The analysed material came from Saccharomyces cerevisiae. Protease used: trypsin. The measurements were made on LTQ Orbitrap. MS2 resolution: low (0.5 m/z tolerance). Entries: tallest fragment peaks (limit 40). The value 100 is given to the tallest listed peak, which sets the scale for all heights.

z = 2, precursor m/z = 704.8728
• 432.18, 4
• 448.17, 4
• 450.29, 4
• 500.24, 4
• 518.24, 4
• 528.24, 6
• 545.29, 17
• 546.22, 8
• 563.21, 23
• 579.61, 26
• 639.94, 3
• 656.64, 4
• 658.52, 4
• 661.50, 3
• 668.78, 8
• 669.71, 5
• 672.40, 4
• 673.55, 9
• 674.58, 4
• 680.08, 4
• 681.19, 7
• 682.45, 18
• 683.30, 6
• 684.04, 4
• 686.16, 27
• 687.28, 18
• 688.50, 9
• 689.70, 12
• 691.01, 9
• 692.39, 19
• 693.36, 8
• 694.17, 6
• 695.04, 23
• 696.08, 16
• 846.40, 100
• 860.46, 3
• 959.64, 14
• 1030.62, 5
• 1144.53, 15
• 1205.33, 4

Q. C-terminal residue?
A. Lysine, i.e. K.

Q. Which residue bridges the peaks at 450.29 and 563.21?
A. Gap 112.92: leucine or isoleucine (L/I), residue mass 113.08.

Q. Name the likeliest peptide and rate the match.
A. TYNALPMGLIMGK
Match probability: 99%
Other candidates: -

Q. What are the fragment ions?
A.
432.18 → b4-H2O
448.17 → y4
450.29 → b4
545.29 → b5-H2O
563.21 → b5
846.40 → y8
959.64 → y9
1030.62 → y10
1144.53 → y11